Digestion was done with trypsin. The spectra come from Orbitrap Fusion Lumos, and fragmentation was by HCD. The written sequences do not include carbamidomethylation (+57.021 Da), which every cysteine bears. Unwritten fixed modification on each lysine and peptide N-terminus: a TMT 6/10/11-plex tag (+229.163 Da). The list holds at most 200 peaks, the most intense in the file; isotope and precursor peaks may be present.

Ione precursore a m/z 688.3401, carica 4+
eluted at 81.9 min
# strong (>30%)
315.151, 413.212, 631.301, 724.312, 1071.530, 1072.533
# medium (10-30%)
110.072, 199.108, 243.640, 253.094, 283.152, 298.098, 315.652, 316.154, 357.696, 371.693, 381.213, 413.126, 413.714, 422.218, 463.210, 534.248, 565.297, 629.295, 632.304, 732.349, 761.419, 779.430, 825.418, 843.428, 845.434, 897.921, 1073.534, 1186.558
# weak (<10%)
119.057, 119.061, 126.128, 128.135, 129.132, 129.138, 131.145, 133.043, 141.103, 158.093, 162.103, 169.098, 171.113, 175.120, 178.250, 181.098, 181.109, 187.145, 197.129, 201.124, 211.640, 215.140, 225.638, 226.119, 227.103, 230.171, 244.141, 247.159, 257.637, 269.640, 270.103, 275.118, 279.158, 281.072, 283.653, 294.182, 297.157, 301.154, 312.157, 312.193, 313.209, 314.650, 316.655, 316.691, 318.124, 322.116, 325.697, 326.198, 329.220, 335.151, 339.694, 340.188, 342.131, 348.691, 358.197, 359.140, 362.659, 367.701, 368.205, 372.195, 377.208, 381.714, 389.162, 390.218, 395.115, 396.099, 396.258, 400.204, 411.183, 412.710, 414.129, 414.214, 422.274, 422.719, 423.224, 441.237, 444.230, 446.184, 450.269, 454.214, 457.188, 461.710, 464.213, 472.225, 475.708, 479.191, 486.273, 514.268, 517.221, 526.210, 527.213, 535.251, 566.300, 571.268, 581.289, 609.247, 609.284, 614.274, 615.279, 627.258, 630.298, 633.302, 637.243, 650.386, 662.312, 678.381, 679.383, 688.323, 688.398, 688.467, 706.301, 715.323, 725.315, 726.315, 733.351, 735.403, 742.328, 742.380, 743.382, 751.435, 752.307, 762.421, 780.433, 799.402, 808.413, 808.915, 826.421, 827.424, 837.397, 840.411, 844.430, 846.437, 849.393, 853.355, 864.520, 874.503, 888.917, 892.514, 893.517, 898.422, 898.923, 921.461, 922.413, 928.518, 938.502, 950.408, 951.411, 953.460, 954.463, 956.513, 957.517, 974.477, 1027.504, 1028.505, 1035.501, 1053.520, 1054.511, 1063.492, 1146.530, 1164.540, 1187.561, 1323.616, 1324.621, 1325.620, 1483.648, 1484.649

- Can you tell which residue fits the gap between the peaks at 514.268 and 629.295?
  The separation is 115.027, consistent with aspartate (D) at residue mass 115.027.

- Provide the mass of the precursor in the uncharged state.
  Applying (m/z − 1.00728) × 4 yields 2749.331 Da.

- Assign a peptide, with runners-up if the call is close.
  M[+15.9949]HDITIPTLCHDPELTPAGACR
Conf.: 0.99
Could also be: -

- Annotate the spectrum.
  175.12 y(1) | 335.15 y(2) | 463.21 y(4) | 534.25 y(5) | 631.30 y(6) | 732.35 y(7) | 845.43 y(8) | 974.48 y(9) | 1071.53 y(10) | 1186.56 y(11) | 1323.62 y(12) | 662.31 y(12)^2 | 1483.65 y(13) | 742.33 y(13)^2 | 849.39 y(15)^2 | 897.92 y(16)^2 | 377.21 b(1) | 514.27 b(2) | 257.64 b(2)^2 | 629.30 b(3) | 315.15 b(3)^2 | 742.38 b(4) | 371.69 b(4)^2 | 843.43 b(5) | 422.22 b(5)^2 | 956.51 b(6) | 840.41 b(12)^2 | 953.46 b(14)^2 | 158.09 y(1)-NH3 | 318.12 y(2)-NH3 | 389.16 y(3)-NH3 | 446.18 y(4)-NH3 | 517.22 y(5)-NH3 | 614.27 y(6)-NH3 | 715.32 y(7)-NH3 | 1053.52 y(10)-H2O | 888.92 y(16)-H2O^2 | 450.27 b(2)-CH4SO | 565.30 b(3)-CH4SO | 678.38 b(4)-CH4SO | 779.43 b(5)-CH4SO | 825.42 b(5)-H2O | 413.21 b(5)-H2O^2 | 892.51 b(6)-CH4SO | 938.50 b(6)-H2O | 486.27 a(2) | 928.52 a(6) | 141.10 internal-PA-CO | 169.10 internal-PA | 171.11 internal-PT-CO | 181.10 internal-PT-H2O | 187.15 internal-IT-CO | 197.13 internal-IT-H2O | 199.11 internal-PT | 215.14 internal-IT | 226.12 internal-PAG | 227.10 internal-PE | 253.09 internal-HD | 270.10 internal-CH-CO | 294.18 internal-TIP-H2O | 297.16 internal-PAGA | 298.10 internal-CH | 312.19 internal-TIP | 340.19 internal-PEL | 342.13 internal-DPE | 411.18 internal-LCH | 413.13 internal-CHD | 441.24 internal-PELT | 457.19 internal-PAGAC | 472.23 internal-PTLC | 479.19 internal-HDPE | 526.21 internal-LCHD | 609.28 internal-PTLCH | 724.31 internal-PTLCHD | 110.07 immonium H | 133.04 immonium C(cam) | 230.17 whole tag | 126.13 reporter | 128.14 reporter | 129.13 reporter | 129.14 reporter | 131.15 reporter | 315.65 b(3)^2 M+1 | 372.20 b(4)^2 M+1 | 413.71 b(5)-H2O^2 M+1 | 414.13 internal-CHD M+1 | 414.21 b(5)-H2O^2 M+2 | 422.72 b(5)^2 M+1 | 423.22 b(5)^2 M+2 | 464.21 y(4) M+1 | 527.21 internal-LCHD M+1 | 535.25 y(5) M+1 | 566.30 b(3)-CH4SO M+1 | 615.28 y(6)-NH3 M+1 | 630.30 b(3) M+1 | 632.30 y(6) M+1 | 633.30 y(6) M+2 | 679.38 b(4)-CH4SO M+1 | 725.32 internal-PTLCHD M+1 | 726.32 internal-PTLCHD M+2 | 733.35 y(7) M+1 | 743.38 b(4) M+1 | 780.43 b(5)-CH4SO M+1 | 826.42 b(5)-H2O M+1 | 827.42 b(5)-H2O M+2 | 844.43 b(5) M+1 | 846.44 y(8) M+1 | 893.52 b(6)-CH4SO M+1 | 898.42 y(16)^2 M+1 | 898.92 y(16)^2 M+2 | 957.52 b(6) M+1 | 1072.53 y(10) M+1 | 1073.53 y(10) M+2 | 1187.56 y(11) M+1 | 1324.62 y(12) M+1 | 1325.62 y(12) M+2 | 1484.65 y(13) M+1

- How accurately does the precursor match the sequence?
  Theoretical m/z = 688.3370, thus error = +4.5 ppm.

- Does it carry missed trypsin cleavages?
  No site was missed.

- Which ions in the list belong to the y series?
  y1, y2, y4, y5, y6, y7, y8, y9, y10, y11, y12, y13, y15 and y16.

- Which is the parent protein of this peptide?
  4Fe-4S ferredoxin, iron-sulphur binding, conserved site (Dhaf_3777, B8FRN3), residues 27 to 48.